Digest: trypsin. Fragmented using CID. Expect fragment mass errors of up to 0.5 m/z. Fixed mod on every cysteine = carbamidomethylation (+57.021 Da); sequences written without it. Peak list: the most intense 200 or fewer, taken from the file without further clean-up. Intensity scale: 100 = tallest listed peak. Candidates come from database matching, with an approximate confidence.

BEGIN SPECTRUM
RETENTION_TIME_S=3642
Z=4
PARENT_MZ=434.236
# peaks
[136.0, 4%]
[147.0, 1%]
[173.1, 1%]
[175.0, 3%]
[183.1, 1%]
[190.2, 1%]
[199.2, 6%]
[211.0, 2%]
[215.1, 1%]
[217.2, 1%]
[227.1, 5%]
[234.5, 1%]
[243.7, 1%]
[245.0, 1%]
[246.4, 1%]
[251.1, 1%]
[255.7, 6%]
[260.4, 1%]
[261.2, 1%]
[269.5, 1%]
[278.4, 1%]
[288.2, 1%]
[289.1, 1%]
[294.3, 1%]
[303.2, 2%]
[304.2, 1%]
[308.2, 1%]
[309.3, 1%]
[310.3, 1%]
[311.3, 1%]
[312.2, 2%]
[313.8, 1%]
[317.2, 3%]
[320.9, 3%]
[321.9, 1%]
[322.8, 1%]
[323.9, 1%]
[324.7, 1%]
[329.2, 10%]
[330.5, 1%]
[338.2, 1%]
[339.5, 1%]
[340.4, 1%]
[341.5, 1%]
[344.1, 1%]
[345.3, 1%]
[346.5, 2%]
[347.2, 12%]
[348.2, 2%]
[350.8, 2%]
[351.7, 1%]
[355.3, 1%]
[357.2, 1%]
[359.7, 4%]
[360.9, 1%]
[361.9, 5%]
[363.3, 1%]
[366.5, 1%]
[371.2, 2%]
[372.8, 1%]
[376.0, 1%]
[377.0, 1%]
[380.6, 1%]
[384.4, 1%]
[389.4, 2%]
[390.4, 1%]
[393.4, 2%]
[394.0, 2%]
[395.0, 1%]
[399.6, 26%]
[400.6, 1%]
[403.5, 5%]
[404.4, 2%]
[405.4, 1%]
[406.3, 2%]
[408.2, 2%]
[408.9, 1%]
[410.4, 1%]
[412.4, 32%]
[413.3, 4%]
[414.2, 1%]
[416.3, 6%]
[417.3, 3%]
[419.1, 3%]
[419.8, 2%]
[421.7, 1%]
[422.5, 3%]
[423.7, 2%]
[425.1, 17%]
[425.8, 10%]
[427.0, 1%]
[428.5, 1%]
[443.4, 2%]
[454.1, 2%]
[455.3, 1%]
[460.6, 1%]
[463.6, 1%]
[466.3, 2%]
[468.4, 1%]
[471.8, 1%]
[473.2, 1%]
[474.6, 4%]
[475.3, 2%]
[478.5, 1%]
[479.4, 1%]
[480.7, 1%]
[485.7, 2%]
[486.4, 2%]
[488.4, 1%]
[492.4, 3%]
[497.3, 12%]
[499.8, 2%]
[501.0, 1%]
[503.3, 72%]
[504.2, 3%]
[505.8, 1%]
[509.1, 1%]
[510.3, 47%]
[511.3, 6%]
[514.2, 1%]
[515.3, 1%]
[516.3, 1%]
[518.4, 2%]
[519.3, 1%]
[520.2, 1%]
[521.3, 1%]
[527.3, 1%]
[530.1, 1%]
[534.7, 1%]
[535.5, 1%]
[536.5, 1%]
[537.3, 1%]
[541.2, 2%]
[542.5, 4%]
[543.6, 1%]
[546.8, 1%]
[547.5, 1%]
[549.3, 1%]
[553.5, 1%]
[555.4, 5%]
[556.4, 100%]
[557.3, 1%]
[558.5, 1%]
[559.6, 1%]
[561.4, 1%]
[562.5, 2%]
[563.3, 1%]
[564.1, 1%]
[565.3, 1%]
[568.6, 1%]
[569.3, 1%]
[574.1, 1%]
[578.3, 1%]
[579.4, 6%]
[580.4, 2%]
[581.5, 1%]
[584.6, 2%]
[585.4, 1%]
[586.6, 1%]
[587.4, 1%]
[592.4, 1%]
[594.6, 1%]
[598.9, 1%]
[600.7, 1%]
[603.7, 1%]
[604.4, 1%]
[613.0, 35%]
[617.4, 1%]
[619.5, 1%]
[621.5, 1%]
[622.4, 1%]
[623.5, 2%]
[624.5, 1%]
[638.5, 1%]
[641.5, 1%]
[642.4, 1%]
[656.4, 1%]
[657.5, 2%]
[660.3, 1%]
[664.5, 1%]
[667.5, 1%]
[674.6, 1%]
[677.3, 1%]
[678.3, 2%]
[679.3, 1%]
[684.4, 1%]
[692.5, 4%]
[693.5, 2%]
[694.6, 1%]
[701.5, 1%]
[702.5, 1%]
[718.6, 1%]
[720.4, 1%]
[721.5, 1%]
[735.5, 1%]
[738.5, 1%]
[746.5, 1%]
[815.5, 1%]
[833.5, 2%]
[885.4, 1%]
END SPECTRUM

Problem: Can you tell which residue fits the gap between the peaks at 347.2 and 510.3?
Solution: The gap comes to 163.1. The residue that fits is tyrosine (Y), residue mass 163.1.

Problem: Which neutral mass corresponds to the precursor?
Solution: Subtract 1.00728 from the m/z and multiply the result by 4: 1732.915 Da.

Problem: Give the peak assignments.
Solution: y3 +SLK (347.2), y4 +Y (510.3), y12^3 (503.3), b2 +LI (227.1), b9^2 (556.4), b10^2 +I (613.0), y3-18 (329.2), y12-18^3 (497.3), a2 (199.2), imm. Y (136.0), y4+i (511.3)

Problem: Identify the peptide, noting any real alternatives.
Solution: LIPRTHDDYIYSLK (firm)

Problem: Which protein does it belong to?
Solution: 2,3-dihydroxybenzoate-AMP ligase (dhbE, P40871), residues 199 to 212.

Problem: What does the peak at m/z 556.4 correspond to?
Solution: Peak at m/z 556.4, assigned b9^2: the first 9 residues (LIPRTHDDY), charge 2+.